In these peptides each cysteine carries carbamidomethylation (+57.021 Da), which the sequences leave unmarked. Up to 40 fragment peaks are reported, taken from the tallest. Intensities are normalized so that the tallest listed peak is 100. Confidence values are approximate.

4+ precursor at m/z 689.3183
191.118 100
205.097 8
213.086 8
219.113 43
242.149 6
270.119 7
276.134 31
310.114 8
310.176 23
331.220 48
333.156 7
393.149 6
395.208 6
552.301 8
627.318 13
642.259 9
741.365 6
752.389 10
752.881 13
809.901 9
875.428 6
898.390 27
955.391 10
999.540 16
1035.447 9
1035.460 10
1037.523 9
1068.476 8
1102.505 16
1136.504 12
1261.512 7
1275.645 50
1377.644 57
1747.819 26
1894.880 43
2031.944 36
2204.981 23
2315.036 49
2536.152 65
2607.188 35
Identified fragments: a2 191.12; y21 2536.15; y10 1275.65; y19-NH3 2315.04; y2 331.22; b2 219.11; y15 1894.88; y16 2031.94; y22 2607.19; b3 276.13; y14 1747.82; y18++ 1102.51; y8 999.54; y5-NH3 627.32; y12++ 752.39; y13++ 809.90; internal-GDH 310.11; internal-GF 205.10; internal-GFQ 333.16; internal-LQ 242.15; y6-NH3 741.37
Proposed peptide: FAGFQGDHFEDLDFELQNPTDRR, 0.99
Modifications: none
Molecular formula: C122H172N34O40
Calculated monoisotopic mass: 2753.2470 Da
Precursor error: -1.1 ppm
Intensity explained: 71%
Cleavages seen: 12 of 22
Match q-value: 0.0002
Observed mass: 2753.244 Da

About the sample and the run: The sample analysed here came from Verticillium dahliae JR2. The study examines how the transcription factor Vta3 of the tomato wilt fungus Verticillium dahliae controls virulence genes and the regulator Mtf1. For proteomics, GFP-Trap pull-downs from the wild type, a free-GFP strain and a Vta3-GFP strain tested whether Mtf1 co-purifies with Vta3. Experimental condition: strain: JR2; material: mycelium; medium: potato dextrose medium; time: 5 days growth; extract: GFP-Trap pull-down eluate. Protease for the digest: trypsin. Instrument of acquisition: Q Exactive HF. The peak lists were processed by MaxQuant, which moves fragments of known charge to their 1+ m/z.